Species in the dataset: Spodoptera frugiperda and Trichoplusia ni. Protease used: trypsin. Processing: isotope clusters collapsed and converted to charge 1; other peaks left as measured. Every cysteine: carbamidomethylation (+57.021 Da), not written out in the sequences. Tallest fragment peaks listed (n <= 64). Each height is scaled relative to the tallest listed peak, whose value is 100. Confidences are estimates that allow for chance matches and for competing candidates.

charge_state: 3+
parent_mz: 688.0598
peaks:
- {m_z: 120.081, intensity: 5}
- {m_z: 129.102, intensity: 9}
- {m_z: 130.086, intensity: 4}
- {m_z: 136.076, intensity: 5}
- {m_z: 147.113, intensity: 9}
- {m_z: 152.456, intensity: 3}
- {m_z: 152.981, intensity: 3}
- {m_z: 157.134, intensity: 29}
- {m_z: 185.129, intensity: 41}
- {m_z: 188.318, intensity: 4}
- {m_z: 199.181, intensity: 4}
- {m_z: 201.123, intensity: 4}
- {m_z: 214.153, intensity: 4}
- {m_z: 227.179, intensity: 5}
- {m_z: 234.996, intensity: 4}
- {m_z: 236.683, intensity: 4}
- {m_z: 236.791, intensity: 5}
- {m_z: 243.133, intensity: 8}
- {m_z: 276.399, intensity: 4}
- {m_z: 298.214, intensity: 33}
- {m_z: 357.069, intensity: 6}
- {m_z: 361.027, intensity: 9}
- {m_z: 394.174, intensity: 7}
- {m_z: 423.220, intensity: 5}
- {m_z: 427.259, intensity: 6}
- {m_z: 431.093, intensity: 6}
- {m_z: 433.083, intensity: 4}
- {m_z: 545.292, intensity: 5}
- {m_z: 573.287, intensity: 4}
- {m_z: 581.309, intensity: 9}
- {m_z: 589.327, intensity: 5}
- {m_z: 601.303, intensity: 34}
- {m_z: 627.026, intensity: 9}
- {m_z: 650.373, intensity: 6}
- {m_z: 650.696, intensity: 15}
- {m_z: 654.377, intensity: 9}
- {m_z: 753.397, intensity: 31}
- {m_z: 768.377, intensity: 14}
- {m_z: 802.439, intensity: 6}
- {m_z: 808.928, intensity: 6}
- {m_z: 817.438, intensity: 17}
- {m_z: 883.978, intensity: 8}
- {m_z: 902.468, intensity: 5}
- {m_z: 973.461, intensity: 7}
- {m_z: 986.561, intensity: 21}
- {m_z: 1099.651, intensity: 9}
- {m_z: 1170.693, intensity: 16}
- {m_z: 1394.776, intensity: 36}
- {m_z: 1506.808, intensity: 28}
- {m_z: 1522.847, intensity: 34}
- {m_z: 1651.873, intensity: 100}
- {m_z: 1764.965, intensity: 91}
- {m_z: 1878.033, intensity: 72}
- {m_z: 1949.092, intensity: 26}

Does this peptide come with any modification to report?
No modification to report.

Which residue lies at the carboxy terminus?
Lysine (K).

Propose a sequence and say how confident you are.
  LALLEQSHALAIREEQIK (99%)

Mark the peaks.
y14: 1651.873
y15: 1764.965
y16: 1878.033
b2: 185.129
y12: 1394.776
y13: 1522.847
b3: 298.214
y13-NH3^2: 753.397
a2: 157.134
y17: 1949.092
y8: 986.561
y14-H2O^2: 817.438
y10: 1170.693
y9: 1099.651
y1: 147.113
y1-H2O: 129.102
y11^2: 654.377
int. LE: 243.133
int. ALLE: 427.259
y6: 802.439
y1-NH3: 130.086

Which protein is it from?
GRIP and coiled-coil domain-containing protein 1 isoform X1 (LOC113497313, A0A7E5VWA0, Trichoplusia ni), residues 221 to 238.

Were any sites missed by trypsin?
Cleavage was missed after R13, for a total of 1.